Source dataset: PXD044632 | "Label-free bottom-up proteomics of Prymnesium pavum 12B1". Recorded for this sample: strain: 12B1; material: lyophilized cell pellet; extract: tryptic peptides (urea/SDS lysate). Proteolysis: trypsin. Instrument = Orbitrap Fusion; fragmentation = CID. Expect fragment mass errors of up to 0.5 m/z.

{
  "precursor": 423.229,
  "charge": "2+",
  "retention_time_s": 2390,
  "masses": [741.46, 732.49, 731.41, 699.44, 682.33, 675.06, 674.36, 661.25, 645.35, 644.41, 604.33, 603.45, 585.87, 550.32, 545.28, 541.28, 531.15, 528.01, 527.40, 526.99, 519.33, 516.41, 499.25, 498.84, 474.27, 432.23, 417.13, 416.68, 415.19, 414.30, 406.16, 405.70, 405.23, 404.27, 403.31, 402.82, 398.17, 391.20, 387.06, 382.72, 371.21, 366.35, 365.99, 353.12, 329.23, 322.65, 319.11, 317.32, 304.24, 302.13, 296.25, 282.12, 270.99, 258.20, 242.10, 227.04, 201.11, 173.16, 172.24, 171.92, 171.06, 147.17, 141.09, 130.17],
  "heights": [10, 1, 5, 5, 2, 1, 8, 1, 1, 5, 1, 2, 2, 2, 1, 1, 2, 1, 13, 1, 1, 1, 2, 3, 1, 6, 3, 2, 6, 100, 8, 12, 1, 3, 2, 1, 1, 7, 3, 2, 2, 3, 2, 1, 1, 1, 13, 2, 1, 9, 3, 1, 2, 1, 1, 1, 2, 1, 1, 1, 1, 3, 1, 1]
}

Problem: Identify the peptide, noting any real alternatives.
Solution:
  NGM(+15.99)IPGIK 99%

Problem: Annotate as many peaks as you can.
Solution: 147.17 [y1]; 302.13 [b3-NH3]; 317.32 [y3]; 319.11 [b3]; 366.35 [y7++]; 404.27 [a4]; 432.23 [b4]; 527.40 [y5]; 674.36 [y6]; 699.44 [b7]; 731.41 [y7]; 732.49 [y7 isotope]

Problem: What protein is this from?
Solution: fructose-bisphosphate aldolase (AB1Y20_017193, A0AB34IAX9), residues 106 to 113.